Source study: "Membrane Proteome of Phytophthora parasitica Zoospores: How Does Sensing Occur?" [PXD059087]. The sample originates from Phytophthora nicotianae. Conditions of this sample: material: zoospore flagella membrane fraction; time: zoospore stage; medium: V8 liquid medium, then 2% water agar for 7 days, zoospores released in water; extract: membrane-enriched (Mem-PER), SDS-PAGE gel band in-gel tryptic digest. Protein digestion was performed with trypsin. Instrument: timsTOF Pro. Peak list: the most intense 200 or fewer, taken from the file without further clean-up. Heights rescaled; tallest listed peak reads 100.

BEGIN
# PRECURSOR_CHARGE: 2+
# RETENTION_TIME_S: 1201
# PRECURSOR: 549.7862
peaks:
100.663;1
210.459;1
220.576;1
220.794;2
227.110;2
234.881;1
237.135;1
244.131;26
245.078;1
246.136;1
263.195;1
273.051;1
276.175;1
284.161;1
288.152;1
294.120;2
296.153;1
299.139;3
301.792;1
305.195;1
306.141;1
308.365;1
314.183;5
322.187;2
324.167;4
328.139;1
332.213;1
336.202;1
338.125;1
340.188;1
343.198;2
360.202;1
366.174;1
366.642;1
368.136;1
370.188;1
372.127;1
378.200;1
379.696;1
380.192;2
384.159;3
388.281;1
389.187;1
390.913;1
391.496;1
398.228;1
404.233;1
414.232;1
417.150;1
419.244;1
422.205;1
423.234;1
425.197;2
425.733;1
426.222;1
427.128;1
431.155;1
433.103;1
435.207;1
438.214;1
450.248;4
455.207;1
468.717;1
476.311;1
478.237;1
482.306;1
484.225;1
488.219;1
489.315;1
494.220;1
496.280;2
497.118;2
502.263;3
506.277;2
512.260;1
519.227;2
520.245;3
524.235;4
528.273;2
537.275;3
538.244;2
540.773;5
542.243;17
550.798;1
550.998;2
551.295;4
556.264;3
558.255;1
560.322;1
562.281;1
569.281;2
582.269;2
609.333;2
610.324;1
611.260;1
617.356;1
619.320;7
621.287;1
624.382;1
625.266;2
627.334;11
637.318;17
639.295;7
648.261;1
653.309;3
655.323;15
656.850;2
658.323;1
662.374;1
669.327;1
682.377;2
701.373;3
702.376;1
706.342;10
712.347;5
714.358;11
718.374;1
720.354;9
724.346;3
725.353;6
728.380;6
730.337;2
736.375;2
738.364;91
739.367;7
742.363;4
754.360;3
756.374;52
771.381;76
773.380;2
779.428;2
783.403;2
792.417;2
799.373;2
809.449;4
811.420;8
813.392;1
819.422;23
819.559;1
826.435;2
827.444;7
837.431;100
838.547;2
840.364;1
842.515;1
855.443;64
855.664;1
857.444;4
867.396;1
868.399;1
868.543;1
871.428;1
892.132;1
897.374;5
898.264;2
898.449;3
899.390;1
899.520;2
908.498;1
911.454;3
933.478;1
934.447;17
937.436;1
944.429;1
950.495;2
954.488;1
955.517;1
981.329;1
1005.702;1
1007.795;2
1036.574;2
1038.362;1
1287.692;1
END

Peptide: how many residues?
It has 10 residues.

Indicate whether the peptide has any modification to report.
No, nothing to report.

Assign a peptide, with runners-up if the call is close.
VHSMSITVPQ [high, 99%]

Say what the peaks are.
- b8-H2O, 837.43
- b7-H2O, 738.36
- b8, 855.44
- b7, 756.37
- y2, 244.13
- b6-H2O, 637.32
- b5, 542.24
- b6, 655.32
- y6-NH3, 627.33
- b7-H2O 13C, 739.37
- a8, 827.44
- a7, 728.38
- p-H2O++, 540.77
- b5-H2O, 524.24
- b3, 324.17
- y3, 343.20
- b4, 455.21
- b2, 237.14
Likely also present: YYGYTGAFR/2 at m/z 549.26, with y2 322.19, b3 384.16, y4 450.25, y5 551.30, y6 714.36, y7 771.38, y8 934.45